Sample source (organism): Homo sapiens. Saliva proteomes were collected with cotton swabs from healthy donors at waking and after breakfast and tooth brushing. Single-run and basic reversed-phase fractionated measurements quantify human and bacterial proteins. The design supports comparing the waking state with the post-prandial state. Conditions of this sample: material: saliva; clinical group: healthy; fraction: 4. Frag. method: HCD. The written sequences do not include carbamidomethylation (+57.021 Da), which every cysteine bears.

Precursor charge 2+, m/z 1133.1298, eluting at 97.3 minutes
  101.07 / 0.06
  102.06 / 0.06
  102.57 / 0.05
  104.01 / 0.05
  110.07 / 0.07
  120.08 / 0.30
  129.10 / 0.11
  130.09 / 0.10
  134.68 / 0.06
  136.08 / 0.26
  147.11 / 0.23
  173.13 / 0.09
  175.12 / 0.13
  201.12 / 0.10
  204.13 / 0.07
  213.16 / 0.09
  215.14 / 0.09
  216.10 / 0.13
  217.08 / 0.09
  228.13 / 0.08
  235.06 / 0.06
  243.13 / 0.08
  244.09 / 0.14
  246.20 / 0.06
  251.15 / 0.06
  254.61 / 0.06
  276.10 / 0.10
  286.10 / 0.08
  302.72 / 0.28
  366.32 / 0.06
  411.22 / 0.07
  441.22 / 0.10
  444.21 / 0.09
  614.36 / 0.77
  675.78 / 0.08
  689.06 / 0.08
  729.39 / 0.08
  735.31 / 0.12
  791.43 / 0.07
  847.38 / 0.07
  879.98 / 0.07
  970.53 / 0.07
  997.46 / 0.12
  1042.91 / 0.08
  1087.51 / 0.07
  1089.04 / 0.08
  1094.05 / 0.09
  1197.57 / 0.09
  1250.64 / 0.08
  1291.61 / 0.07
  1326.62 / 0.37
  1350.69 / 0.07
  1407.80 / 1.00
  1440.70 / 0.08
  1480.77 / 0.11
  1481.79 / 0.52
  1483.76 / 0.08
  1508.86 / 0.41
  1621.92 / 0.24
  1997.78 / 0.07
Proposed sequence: TVN[+0.9840]QSLLTPLNLQIDPTIQR - possible / TVNQ[+0.9840]SLLTPLNLQIDPTIQR - unlikely
Same sequence; the site is what is uncertain.
Organism: Homo sapiens
Annotated peaks for the first candidate: immonium Q 101.07, a2 173.13, y1 175.12, b2 201.12, b4 444.21, y5 614.36, y6 729.39, y8 970.53, y12 1407.80, y13 1508.86, y14 1621.92